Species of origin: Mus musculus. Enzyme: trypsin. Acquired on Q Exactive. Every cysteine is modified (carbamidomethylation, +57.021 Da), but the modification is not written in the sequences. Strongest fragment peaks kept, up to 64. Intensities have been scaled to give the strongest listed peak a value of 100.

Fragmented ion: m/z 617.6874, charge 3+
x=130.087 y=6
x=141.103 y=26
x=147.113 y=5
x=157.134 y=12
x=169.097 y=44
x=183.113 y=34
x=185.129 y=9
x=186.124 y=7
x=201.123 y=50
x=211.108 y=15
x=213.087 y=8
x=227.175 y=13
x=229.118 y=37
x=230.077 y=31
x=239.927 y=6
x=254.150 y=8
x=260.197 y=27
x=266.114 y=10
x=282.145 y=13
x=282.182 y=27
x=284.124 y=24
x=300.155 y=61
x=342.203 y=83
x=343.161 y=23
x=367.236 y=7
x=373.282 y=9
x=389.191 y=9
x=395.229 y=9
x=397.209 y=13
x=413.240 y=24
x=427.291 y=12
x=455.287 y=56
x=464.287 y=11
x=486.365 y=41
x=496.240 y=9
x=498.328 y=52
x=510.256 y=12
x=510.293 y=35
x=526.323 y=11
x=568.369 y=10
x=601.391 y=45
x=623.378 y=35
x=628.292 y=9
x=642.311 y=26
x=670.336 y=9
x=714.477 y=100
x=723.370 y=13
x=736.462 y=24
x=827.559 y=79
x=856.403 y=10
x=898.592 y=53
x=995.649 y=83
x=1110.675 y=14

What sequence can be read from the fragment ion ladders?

The precursor appears at m/z 617.6874 with charge 3+; its neutral mass is 1850.040 Da.

y series, C-terminal end first, starting from the mass of water plus a proton (19.018):
y1 147.113: +128.095 = K
y2 260.197: +113.084 = L/I
y3 373.282: +113.085 = L/I
y4 486.365: +113.083 = L/I
y5 601.391: +115.026 = D
y6 714.477: +113.086 = L/I
y7 827.559: +113.082 = L/I
y8 898.592: +71.033 = A
y9 995.649: +97.057 = P
y10 1110.675: +115.026 = D
Step from the final y ion to the whole peptide (MH+): 740.37 = a gap, not read here

Stepping through the b ions from the N-terminus, beginning from a proton (1.007):
b2 229.118: +228.111 = a gap consistent with D + L/I, or E + V, or M + P
b3 300.155: +71.037 = A
b4 413.240: +113.085 = L/I
b6 642.311: +229.071 = a gap consistent with D + N
b8 856.403: +214.092 = a gap consistent with D + V

Given the precursor mass, the b ion at 642.311 and the y ion at 1110.675 break bonds that are 99.07 apart: V

So far the sequence reads <228.111>AL<229.071>VDPALLDLLLK, with masses in place of the unread parts. L stands for leucine or isoleucine, which have the same mass.

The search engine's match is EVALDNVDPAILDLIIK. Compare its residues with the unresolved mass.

228.111: EV, 228.111 by calculation
229.071: DN, 229.070 by calculation
Total: 1850.040 Da calculated, 1850.040 Da from the precursor.

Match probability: 0.99
Fragment matches:
mz,ion
147.11,y1
260.20,y2
373.28,y3
486.37,y4
601.39,y5
714.48,y6
827.56,y7
898.59,y8
995.65,y9
498.33,y9++
1110.68,y10
229.12,b2
300.16,b3
413.24,b4
642.31,b6
856.40,b8
130.09,y1-NH3
211.11,b2-H2O
282.15,b3-H2O
395.23,b4-H2O
510.26,b5-H2O
723.37,b7-H2O
201.12,a2
141.10,internal PA-CO
157.13,internal AL-CO
169.10,internal PA
185.13,internal AL
213.09,internal DP
227.18,internal IL
230.08,internal DN
282.18,internal PAI
284.12,internal DPA
342.20,internal ILD
343.16,internal LDN
397.21,internal DPAI
455.29,internal ILDL
510.29,internal PAILD
623.38,internal PAILDL